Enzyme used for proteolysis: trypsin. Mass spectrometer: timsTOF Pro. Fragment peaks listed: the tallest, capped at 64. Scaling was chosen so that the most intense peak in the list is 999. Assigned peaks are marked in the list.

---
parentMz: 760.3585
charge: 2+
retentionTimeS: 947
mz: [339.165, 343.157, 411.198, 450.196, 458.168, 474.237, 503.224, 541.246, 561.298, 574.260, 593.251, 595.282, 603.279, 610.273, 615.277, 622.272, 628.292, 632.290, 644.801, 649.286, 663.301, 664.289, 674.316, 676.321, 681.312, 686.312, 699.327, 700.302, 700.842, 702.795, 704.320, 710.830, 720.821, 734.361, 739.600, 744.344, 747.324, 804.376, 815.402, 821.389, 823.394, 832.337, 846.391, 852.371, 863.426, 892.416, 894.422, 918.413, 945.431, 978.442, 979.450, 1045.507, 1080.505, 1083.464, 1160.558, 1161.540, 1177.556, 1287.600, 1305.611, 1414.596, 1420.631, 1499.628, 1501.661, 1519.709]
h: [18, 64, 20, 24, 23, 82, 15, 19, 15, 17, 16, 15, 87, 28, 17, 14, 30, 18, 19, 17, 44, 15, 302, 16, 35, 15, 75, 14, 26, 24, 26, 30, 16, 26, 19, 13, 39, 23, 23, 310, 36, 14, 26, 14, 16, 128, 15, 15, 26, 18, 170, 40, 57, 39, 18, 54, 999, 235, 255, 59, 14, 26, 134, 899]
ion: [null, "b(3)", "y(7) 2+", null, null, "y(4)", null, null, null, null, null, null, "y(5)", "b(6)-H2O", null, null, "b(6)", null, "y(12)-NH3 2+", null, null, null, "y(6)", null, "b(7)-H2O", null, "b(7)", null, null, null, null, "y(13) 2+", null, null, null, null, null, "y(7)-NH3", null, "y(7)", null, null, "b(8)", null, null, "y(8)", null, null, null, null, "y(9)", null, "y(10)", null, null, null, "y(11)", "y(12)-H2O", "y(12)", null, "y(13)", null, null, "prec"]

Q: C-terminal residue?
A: It is arginine (R).

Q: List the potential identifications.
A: VDQPTSAFAEGNQR (confident)

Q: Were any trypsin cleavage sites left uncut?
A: Missed cleavages: none.